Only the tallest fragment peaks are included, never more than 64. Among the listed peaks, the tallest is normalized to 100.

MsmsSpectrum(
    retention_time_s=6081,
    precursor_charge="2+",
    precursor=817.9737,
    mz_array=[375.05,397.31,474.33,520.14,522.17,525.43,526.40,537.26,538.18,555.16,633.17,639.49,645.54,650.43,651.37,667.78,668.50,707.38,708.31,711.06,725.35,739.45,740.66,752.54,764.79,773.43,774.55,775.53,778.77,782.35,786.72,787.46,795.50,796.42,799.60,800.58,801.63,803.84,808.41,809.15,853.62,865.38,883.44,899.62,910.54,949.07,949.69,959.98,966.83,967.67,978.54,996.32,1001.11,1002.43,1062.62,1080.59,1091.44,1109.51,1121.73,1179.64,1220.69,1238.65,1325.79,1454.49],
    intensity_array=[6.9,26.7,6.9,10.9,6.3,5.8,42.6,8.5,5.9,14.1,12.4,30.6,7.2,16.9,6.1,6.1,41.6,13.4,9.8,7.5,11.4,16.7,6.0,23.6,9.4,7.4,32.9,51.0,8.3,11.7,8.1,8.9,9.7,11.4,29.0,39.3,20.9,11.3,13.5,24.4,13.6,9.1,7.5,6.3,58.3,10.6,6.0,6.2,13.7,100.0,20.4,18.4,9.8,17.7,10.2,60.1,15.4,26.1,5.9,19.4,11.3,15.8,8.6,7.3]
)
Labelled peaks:
  397.31 y3 +SER[+6.0201]
  526.40 y4 +E
  639.49 y5 +L
  752.54 y6 +L
  853.62 y7 +T
  910.54 y8 +G
  967.67 y9 +G
  1080.59 y10 +L
  1179.64 y11 +V
  711.06 y13(2+) +LQ
  555.16 b5
  668.50 b6 +L
  725.35 b7 +G
  782.35 b8 +G
  883.44 b9 +T
  1238.65 b12 +LLE
  1325.79 b13 +S
  949.69 y9-H2O
  1062.62 y10-H2O
  645.54 y12-H2O(2+)
  537.26 b5-H2O
  650.43 b6-H2O
  707.38 b7-H2O
  978.54 b10-H2O
  1220.69 b12-H2O
  809.15 prec-H2O(2+)
Best hit: TLLQVLGGTLLESER[+6.0201] (prob. 99%)
Modified residues: a heavy SILAC label on R15
Chemical formula: C65[13C]6H125N19O24
Mass error: -1.1 ppm
Bonds covered: 11 of 14
From protein: Nucleolar protein 9 (Nop9, Q8BMC4)
Position in protein: 209-223
Species: Mus musculus
Residues whose order the peaks leave open: T1-L2, L3-Q4, E14-R15

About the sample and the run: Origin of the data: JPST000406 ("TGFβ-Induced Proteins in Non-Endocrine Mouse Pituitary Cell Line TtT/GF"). Organism of origin: Mus musculus. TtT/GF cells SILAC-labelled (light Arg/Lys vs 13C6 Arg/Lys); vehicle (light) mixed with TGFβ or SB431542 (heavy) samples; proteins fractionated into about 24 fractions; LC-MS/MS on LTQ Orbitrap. The sample: strain: TtT/GF; material: cultured cells; silac mix: vehicle (light) and TGFβ (heavy); fraction: fraction 5. The protein sample was treated with trypsin for digestion. Note that the instrument was LTQ Orbitrap. MS2 resolution: low (0.5 m/z tolerance).